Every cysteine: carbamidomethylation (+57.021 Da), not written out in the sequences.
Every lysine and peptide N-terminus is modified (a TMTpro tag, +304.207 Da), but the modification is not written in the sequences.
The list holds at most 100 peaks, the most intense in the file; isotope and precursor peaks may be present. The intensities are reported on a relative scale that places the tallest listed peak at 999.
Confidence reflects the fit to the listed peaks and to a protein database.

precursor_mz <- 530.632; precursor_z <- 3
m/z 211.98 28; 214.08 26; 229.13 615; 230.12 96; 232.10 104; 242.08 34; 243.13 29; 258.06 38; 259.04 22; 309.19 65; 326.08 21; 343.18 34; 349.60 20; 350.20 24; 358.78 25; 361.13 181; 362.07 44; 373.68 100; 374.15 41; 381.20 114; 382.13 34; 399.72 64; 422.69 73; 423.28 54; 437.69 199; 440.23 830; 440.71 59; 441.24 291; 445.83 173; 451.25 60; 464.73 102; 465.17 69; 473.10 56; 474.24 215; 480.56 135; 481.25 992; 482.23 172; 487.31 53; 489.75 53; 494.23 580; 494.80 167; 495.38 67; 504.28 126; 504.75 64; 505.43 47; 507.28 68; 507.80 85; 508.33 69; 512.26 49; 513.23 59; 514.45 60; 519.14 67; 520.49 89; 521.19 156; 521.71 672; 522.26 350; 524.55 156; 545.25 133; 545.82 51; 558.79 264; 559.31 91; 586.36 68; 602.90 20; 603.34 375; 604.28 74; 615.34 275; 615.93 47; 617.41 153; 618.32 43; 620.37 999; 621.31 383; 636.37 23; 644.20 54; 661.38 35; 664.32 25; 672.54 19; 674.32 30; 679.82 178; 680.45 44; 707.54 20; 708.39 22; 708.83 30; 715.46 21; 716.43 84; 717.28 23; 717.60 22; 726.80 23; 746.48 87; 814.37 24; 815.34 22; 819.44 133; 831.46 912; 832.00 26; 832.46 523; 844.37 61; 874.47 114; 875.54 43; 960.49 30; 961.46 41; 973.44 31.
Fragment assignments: 232.10 y2; 361.13 y3; 362.07 y3 isotope; 437.69 b5²⁺; 474.24 y4; 494.23 b6²⁺; 504.28 b2; 558.79 b7²⁺; 603.34 y5; 604.28 y5 isotope; 615.34 b8²⁺; 617.41 b3; 618.32 b3 isotope; 679.82 b9²⁺; 716.43 y6; 717.28 y6 isotope; 746.48 b4; 844.37 y7; 874.47 b5; 875.54 b5 isotope; 973.44 y8
First choice: QALEQLELEGR, probability 0.90
Chemical formula: C62[13C]7H117N17[15N]2O23
Intensity explained: 23%
Cleavages seen: 8 of 10
Order not fixed by the main ion series: Q1-A2, G10-R11

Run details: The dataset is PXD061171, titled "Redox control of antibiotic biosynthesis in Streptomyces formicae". The sample analysed here came from Streptomyces formicae. The sample: material: whole-cell biomass; medium: SFM agar; time: 5 days growth. Digestion was done with trypsin. The mass spectrometer used was Orbitrap Eclipse, with CID as the fragmentation method. Fragment masses are of low resolution, good to about 0.5 m/z.